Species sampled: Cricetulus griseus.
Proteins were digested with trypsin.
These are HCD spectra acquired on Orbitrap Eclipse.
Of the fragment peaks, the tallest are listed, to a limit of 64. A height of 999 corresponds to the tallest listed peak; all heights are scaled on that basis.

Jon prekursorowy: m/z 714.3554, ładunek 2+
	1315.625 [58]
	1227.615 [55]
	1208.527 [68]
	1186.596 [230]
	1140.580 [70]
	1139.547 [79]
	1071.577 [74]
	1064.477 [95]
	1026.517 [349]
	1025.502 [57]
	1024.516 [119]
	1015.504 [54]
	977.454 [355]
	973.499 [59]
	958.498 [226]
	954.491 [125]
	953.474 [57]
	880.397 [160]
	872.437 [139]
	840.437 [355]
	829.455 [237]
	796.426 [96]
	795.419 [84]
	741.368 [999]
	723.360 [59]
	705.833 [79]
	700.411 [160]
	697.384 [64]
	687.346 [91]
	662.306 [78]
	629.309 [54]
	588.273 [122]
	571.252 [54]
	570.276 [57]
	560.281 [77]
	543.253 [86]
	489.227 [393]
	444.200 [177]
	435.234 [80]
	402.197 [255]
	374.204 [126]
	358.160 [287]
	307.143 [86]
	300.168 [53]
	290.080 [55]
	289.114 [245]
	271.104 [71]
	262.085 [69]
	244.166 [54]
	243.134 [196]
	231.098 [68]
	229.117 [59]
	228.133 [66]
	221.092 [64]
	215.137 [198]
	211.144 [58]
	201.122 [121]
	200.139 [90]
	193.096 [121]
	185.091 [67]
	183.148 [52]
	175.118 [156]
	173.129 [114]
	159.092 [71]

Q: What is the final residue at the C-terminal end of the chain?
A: K, that is, lysine.

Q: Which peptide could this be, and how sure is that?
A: SSNLWVPSIHC(cam)K (99%)

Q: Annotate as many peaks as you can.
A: y2 307.143 | y3 444.200 | y6 741.368 | y7 840.437 | y8 1026.517 | b3 289.114 | b4 402.197 | b5 588.273 | b6 687.346 | y6-H2O 723.360 | b3-H2O 271.104 | b5-NH3 571.252 | a4 374.204 | a5 560.281 | internal PSIH 435.234 | Imm-W 159.092

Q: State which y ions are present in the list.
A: y2, y3, y6, y7 and y8.

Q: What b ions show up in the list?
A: b3, b4, b5 and b6.

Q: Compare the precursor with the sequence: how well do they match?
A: Calculated m/z 714.3586 implies an error of -4.5 ppm.

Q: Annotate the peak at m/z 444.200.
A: The ion y3 gives the peak at m/z 444.200; it corresponds to the last 3 residues (HCK), charge 1+.